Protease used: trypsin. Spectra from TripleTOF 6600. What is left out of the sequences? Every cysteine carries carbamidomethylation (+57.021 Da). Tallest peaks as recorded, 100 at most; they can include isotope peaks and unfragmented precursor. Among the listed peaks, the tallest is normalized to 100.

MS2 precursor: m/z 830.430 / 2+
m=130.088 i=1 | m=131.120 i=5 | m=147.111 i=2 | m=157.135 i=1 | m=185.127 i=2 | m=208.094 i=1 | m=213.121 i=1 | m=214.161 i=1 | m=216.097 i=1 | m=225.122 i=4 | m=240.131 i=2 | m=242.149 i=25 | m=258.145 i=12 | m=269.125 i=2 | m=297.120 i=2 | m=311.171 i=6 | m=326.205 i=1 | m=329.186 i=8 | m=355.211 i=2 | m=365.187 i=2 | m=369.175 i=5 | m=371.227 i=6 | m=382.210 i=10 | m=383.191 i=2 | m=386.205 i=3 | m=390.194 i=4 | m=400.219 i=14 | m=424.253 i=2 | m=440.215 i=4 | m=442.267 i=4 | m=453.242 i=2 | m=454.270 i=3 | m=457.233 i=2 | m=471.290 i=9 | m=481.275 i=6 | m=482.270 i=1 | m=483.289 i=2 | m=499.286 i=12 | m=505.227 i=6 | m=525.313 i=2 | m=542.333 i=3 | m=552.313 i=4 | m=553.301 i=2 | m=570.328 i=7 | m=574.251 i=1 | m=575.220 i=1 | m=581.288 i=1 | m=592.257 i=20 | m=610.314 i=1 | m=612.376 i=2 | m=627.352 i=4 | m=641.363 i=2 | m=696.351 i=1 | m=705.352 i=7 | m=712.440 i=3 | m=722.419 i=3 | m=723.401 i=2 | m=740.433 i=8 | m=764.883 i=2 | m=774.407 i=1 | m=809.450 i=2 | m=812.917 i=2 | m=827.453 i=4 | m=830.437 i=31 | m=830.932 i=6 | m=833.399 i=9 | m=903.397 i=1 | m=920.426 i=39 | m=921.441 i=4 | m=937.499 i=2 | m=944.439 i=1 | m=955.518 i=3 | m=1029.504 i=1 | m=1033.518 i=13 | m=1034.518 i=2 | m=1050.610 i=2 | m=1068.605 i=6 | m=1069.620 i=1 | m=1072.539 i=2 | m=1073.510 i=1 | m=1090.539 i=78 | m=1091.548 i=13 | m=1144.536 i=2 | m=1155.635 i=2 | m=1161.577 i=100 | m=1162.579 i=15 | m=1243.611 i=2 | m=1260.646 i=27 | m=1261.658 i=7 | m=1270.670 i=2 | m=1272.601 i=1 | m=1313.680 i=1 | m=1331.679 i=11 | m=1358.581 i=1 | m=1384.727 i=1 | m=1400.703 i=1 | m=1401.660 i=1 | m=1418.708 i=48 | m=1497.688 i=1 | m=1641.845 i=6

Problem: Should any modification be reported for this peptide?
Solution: No modification to report.

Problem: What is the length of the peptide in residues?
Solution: 16 residues.

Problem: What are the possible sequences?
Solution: LQSAVAGLSQISDNEK (very high, 99%)

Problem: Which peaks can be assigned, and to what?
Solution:
- y11, 1161.577
- y10, 1090.539
- y14, 1418.708
- y8, 920.426
- y12, 1260.646
- b2, 242.149
- y5, 592.257
- y11 isotope, 1162.579
- b4, 400.219
- y10 isotope, 1091.548
- y9, 1033.518
- b5, 499.286
- y2-H2O, 258.145
- y13, 1331.679
- b4-H2O, 382.210
- y7, 833.399
- a5, 471.290
- b3, 329.186
- b8, 740.433
- y12 isotope, 1261.658
- b6, 570.328
- y6, 705.352
- b3-H2O, 311.171
- b11, 1068.605
- y4, 505.227
- b5-H2O, 481.275
- internal LSQI, 442.267
- b9, 827.453
- b2-NH3, 225.122
- y3, 390.194
- b6-H2O, 552.313
- b7, 627.352
- internal QSAV, 386.205
- b8-H2O, 722.419
- a6, 542.333
- b10, 955.518
- y11-NH3, 1144.536
- b4-NH3, 383.191
- y15-H2O++, 764.883
- b6-NH3, 553.301
- y9 isotope, 1034.518
- b11-H2O, 1050.610
- y1, 147.111
- b8-NH3, 723.401
- b9-H2O, 809.450
- b10-H2O, 937.499
- y10-H2O, 1072.539
- b12, 1155.635
- y12-NH3, 1243.611
- b13, 1270.670
- y8-NH3, 903.397
- y5-NH3, 575.220
- y10-NH3, 1073.510
- y1-NH3, 130.088
- y5-H2O, 574.251
- y11++, 581.288
- b7-NH3, 610.314
- y14-NH3, 1401.660
- internal QS, 216.097
- b14, 1384.727
- y14-H2O, 1400.703
- y13-H2O, 1313.680

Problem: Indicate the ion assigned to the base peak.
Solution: You are looking at y11 at m/z 1161.577, which corresponds to the last 11 residues (AGLSQISDNEK), charge 1+.